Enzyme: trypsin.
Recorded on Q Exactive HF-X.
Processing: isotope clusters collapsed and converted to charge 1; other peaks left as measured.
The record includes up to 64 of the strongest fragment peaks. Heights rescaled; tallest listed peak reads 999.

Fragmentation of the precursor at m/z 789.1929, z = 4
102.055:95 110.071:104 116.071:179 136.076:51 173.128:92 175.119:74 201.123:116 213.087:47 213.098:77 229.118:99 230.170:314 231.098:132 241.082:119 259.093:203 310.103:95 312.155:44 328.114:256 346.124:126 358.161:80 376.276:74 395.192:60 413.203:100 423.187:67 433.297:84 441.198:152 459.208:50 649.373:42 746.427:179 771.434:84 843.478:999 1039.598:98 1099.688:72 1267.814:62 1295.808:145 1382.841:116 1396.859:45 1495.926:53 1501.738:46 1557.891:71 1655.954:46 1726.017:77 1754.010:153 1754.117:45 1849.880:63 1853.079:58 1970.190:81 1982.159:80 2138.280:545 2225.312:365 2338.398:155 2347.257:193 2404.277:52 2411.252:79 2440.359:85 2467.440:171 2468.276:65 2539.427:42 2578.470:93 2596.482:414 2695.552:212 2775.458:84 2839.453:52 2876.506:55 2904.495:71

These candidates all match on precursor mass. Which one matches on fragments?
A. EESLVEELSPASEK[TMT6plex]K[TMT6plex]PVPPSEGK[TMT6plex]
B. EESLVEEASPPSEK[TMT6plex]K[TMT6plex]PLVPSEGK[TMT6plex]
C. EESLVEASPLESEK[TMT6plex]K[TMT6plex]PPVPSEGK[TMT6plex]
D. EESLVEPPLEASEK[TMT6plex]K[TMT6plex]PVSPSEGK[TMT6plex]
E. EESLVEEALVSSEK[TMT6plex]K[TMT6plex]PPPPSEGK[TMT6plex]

A

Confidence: secure
Ion assignments: a1 102.055; int(SL-CO) 173.128; int(SL) 201.123; int(VE) 229.118; intact tag 230.170; a2 231.098; b2-H2O 241.082; b2 259.093; b3-H2O 328.114; b3 346.124; int(VEE) 358.161; y1 376.276; y2 433.297; b4-H2O 441.198; b4 459.208; y4 649.373; y5 746.427; y6 843.478; y8 1039.598; int(PASEK[TMT6plex]K[TMT6plex]) 1099.688; y9 1396.859; y10 1754.117; y12 1970.190; y14 2138.280; y15 2225.312; y16 2338.398; y17 2467.440; y18-H2O 2578.470; y18 2596.482; y19 2695.552